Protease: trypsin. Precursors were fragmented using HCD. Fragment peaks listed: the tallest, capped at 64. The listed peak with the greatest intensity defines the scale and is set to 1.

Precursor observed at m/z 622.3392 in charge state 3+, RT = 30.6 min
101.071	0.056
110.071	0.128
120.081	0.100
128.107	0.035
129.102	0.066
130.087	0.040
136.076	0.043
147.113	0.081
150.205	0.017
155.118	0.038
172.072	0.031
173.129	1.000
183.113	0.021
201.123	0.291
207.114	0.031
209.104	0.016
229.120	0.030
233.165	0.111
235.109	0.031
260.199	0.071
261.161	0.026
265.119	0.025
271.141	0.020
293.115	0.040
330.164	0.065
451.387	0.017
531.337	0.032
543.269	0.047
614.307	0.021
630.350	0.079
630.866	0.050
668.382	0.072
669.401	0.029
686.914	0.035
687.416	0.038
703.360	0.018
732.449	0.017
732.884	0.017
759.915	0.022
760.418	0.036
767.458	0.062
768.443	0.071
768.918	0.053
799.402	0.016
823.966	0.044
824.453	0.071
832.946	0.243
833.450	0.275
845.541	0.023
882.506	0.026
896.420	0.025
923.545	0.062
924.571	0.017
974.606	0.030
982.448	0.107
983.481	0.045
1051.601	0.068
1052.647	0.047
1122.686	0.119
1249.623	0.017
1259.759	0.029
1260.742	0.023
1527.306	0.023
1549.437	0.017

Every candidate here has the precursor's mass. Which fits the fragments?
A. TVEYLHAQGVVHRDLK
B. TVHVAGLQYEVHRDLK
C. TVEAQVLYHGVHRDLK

TVEYLHAQGVVHRDLK, candidate A. Series b and y, matched ions: 10 for A, 6 for B and 7 for C.

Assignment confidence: very high, 99%
What each peak is:
101.071 → imm(Q)
110.071 → imm(H)
129.102 → y1-H2O
130.087 → y1-NH3
136.076 → imm(Y)
147.113 → y1
173.129 → a2
183.113 → b2-H2O
201.123 → b2
209.104 → int. HA
229.120 → int. VE
260.199 → y2
265.119 → int. EY-CO
293.115 → int. EY
330.164 → b3
630.350 → y11²⁺
668.382 → y5
759.915 → y13-NH3²⁺
760.418 → y13-NH3²⁺ 13C
767.458 → y6
832.946 → y14²⁺
833.450 → y14²⁺ 13C
923.545 → y8
982.448 → b9-NH3
1051.601 → y9